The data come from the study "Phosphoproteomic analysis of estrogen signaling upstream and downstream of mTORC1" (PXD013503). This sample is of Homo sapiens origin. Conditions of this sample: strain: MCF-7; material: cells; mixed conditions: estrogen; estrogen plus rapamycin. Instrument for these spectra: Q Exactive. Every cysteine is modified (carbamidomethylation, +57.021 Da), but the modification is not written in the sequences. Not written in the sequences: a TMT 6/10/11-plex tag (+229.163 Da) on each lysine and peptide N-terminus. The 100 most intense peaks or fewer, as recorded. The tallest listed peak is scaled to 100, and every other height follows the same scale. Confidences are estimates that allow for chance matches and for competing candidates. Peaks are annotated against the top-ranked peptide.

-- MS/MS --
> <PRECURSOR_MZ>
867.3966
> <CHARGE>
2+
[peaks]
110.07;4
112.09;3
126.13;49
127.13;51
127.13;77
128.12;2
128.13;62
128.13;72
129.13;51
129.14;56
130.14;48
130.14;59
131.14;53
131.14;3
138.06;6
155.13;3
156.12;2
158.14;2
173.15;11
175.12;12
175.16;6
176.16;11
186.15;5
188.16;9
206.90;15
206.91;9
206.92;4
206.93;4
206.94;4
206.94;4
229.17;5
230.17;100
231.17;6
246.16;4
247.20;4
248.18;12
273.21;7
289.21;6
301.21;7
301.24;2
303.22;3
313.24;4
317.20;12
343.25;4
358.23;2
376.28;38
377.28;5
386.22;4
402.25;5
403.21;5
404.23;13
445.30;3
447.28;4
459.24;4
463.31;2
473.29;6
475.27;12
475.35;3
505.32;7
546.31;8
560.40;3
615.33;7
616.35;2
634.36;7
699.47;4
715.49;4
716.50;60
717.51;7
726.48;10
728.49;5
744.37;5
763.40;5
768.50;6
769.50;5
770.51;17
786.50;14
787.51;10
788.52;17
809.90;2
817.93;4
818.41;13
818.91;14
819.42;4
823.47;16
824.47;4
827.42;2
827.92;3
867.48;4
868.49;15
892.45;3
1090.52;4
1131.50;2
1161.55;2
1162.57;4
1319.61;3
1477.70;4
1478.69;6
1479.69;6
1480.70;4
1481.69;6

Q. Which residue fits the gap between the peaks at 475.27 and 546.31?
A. Gap: 71.04 | Match: alanine (A) | Residue mass: 71.04

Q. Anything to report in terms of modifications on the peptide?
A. Yes: phosphorylation on S5.

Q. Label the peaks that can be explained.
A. 376.28 [y1], 505.32 [y2], 634.36 [y3], 763.40 [y4], 892.45 [y5], 317.20 [b1], 404.23 [b2], 475.27 [b3], 546.31 [b4], 616.35 [y3-H2O], 1090.52 [y7-H3PO4], 1161.55 [y8-H3PO4], 1319.61 [y10-H3PO4], 386.22 [b2-H2O], 615.33 [b5-H3PO4], 744.37 [b6-H3PO4], 1131.50 [b9-H3PO4], 289.21 [a1], 447.28 [a3], 818.41 [precursor-H3PO4^2+], 230.17 [tag ion], 126.13 [reporter], 127.13 [reporter], 127.13 [reporter], 128.12 [reporter], 128.13 [reporter], 128.13 [reporter], 129.13 [reporter], 129.14 [reporter], 130.14 [reporter], 130.14 [reporter], 131.14 [reporter], 131.14 [reporter], 231.17 [tag ion isotope], 377.28 [y1 isotope], 818.91 [precursor-H3PO4^2+ isotope], 819.42 [precursor-H3PO4^2+ 2nd isotope]

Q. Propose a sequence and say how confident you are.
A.
* SSAAS[Phospho]EEEEEK, 99%

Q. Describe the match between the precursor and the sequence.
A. -1.4 ppm, based on a calculated m/z of 867.3978.

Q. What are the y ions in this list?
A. y1, y2, y3, y4 and y5.

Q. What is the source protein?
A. Remodeling and spacing factor 1 (RSF1, Q96T23), residues 870 to 880.

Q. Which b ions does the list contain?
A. b1, b2, b3 and b4.